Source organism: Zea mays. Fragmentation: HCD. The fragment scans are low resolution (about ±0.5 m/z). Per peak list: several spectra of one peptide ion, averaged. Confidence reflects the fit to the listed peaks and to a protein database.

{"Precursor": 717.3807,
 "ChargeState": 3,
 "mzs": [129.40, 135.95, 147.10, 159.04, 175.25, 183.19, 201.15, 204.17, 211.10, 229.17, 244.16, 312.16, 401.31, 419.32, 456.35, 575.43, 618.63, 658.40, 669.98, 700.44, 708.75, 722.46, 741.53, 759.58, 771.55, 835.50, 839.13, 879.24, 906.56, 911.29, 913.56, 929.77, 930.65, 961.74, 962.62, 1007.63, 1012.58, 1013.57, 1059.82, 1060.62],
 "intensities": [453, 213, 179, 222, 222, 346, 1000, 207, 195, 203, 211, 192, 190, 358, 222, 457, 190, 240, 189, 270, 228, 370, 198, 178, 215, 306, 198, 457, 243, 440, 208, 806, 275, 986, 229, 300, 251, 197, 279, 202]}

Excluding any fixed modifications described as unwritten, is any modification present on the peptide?
Yes. Modification entry: oxidation on M15.

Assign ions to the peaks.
{"a2+": 201.15, "y20++": 961.74, "b19-H2O++": 929.77, "y7+": 575.43, "y19++": 911.29, "y8+": 722.46, "y5+": 419.32, "y9+": 835.50, "y11+": 1007.63, "b10-H2O+": 1012.58, "y10+": 906.56, "b13++": 658.40, "b5-H2O+": 456.35, "b9-H2O+": 913.56, "y2+": 204.17, "b2+": 229.17, "y17++": 839.13, "b2-H2O+": 211.10, "b3-H2O+": 312.16, "y5-H2O+": 401.31, "y1+": 147.10}

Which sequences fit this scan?
EVTGSFRPGVLTALM(+15.99)GVSGAGK - 99%

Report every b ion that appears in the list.
b2 and b13.

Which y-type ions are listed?
y1, y2, y5, y7, y8, y9, y10, y11, y17, y19 and y20.

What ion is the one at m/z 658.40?
What appears at m/z 658.40 is b13++, namely the first 13 residues (EVTGSFRPGVLTA), charge 2+.

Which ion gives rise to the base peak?
That's a2+ at m/z 201.15, in other words the first 2 residues (EV), charge 1+, minus CO.